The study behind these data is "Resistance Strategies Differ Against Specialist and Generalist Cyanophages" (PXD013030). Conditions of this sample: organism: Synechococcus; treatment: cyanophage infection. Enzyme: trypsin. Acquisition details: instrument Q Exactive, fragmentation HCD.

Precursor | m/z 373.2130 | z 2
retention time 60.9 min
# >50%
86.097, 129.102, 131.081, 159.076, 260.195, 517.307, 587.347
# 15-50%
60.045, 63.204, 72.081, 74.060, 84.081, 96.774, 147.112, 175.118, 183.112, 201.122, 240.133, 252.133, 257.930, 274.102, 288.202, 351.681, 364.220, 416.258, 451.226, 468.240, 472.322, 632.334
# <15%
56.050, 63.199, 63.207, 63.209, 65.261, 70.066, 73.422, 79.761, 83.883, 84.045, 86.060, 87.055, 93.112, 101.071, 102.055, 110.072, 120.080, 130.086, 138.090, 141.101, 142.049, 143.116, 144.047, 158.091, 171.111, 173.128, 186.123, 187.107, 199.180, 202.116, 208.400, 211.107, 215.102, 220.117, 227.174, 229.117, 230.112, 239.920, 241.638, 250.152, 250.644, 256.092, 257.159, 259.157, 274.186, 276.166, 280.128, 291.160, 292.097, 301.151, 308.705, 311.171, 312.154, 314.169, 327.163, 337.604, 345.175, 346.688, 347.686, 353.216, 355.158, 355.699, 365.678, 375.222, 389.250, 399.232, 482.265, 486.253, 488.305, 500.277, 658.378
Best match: SADVVVR, 95%
Mods: none
Share of listed intensity explained: 27%
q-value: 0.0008
Order not shown by the fragments: S1-A2
Peak annotations:
mz,ion
60.045,a1
72.081,Imm-V
131.081,a2
158.091,y1-NH3
159.076,b2
175.118,y1
256.092,b3-H2O
257.159,y2-NH3
274.102,b3
274.186,y2
314.169,internal-DVV
355.158,b4-H2O
472.322,y4
587.347,y5